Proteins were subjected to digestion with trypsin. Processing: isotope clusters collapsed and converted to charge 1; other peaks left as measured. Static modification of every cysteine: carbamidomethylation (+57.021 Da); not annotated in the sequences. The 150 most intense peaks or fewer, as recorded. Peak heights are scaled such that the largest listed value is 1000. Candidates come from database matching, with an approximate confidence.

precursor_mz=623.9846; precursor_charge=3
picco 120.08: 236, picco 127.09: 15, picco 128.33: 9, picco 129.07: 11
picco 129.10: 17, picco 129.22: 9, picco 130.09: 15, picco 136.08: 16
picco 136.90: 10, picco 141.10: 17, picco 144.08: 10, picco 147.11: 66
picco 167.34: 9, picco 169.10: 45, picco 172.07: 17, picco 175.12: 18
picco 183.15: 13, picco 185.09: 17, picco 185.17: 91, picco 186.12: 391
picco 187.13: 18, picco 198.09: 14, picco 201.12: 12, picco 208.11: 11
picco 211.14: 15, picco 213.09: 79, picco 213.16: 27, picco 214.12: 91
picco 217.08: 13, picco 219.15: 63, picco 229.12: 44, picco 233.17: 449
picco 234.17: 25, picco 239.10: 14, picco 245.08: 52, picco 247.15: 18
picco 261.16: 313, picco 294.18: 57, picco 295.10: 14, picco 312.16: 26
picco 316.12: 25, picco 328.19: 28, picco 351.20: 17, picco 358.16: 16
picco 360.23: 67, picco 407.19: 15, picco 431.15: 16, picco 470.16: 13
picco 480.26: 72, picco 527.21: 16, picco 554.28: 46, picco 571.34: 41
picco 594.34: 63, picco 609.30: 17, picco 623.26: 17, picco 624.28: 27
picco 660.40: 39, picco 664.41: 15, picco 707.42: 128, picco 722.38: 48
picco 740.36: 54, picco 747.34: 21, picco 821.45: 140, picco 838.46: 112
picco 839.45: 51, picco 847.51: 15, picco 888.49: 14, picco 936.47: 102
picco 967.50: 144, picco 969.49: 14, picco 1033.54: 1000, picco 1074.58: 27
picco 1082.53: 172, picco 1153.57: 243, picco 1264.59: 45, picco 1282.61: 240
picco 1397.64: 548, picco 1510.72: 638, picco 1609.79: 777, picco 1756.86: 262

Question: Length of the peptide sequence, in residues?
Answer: Residue count: 16.

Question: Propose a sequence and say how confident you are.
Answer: LFVLDEADEMLSRGFK
Confidence: secure, 99%

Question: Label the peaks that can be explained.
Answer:
immonium F	120.08
y1-18	129.10
y1-17	130.09
y1	147.11
internal VL-28	185.17
internal LS	201.12
internal VL	213.16
internal DE-28	217.08
internal FV-28	219.15
internal LD	229.12
a2	233.17
a2+i	234.17
internal DE	245.08
internal FV	247.15
b2	261.16
y2	294.18
internal DEA	316.12
internal VLD	328.19
y3	351.20
internal LDE	358.16
b3	360.23
y5	594.34
y6	707.42
y7	838.46
y8	967.50
y9	1082.53
y10	1153.57
y11-18	1264.59
y11	1282.61
y12	1397.64
y13	1510.72
y14	1609.79
y15	1756.86

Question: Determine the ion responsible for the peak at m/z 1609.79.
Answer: m/z 1609.79 is identified as y14, representing the last 14 residues (VLDEADEMLSRGFK), charge 1+.

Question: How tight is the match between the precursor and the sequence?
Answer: The expected m/z is 623.9854, making the error -1.2 ppm.

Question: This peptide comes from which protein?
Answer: Eukaryotic initiation factor 4A (LOC118273207, A0A2H1WDX4, Spodoptera frugiperda), residues 193 to 208; it is shared, with other genes numbering 1.